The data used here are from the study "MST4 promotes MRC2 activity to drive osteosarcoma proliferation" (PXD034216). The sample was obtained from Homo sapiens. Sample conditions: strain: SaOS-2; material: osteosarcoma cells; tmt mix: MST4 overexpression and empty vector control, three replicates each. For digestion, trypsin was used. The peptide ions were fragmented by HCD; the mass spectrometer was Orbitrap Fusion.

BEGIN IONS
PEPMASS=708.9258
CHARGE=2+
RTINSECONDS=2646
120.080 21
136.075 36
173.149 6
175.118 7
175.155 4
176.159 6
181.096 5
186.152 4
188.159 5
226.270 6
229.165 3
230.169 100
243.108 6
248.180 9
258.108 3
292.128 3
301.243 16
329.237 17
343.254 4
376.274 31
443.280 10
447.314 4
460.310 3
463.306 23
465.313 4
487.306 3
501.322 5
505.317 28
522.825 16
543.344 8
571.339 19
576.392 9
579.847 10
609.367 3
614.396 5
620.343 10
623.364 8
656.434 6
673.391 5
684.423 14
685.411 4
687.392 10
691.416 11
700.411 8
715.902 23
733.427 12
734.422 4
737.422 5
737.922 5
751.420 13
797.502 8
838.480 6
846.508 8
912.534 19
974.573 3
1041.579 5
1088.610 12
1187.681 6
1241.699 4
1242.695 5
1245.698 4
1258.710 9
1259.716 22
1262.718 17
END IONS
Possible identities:
1. (+229.16)-VNQLLDEK(+229.16): 99%
Modifications: a TMT 6/10/11-plex tag on the N-terminus and a TMT 6/10/11-plex tag on K8 | Formula: C57[13C]8H111N13[15N]2O19 | Precursor error: -1.4 ppm | Explained intensity: 47% | Bond coverage: 7 of 7 | Taxon: Homo sapiens | Precursor neutral mass: 1415.837 Da
Peak assignments: 230.169 is tag ion; 301.243 is a1; 329.237 is b1; 376.274 is y1; 443.280 is b2; 487.306 is y2-18; 505.317 is y2; 543.344 is a3; 571.339 is b3; 620.343 is y3; 684.423 is b4; 700.411 is parent-17^2; 733.427 is y4; 797.502 is b5; 846.508 is y5; 912.534 is b6; 974.573 is y6; 1041.579 is b7; 1088.610 is y7